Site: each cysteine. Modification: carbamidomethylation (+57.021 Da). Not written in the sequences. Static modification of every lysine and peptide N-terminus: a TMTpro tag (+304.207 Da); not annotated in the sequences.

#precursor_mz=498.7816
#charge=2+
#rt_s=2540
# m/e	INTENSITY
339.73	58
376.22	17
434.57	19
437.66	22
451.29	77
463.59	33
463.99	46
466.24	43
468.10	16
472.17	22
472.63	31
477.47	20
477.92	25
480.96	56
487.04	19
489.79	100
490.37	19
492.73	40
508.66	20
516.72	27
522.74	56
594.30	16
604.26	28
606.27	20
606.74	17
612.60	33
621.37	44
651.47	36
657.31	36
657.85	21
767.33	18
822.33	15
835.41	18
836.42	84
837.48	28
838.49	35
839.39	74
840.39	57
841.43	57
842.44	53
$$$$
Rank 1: AFAGGNR
Est. probability: 0.30
Next best: AAFGGGGR - 0.30
Different peptides fit this precursor.
Neutral mass: 995.549 Da
Labelled peaks (first sequence):
- 376.22: b1
- 489.79: parent-H2O 2+
- 594.30: b3
- 604.26: y6-NH3
- 621.37: y6
- 651.47: b4
- 822.33: b6

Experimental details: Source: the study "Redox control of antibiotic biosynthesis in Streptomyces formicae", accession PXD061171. Taxon: Streptomyces formicae. Conditions of this sample: material: whole-cell biomass; medium: SFM agar; time: 5 days growth. The proteins were cleaved with trypsin. Instrument = Orbitrap Eclipse; fragmentation = CID. Fragment tolerance: 0.5 m/z.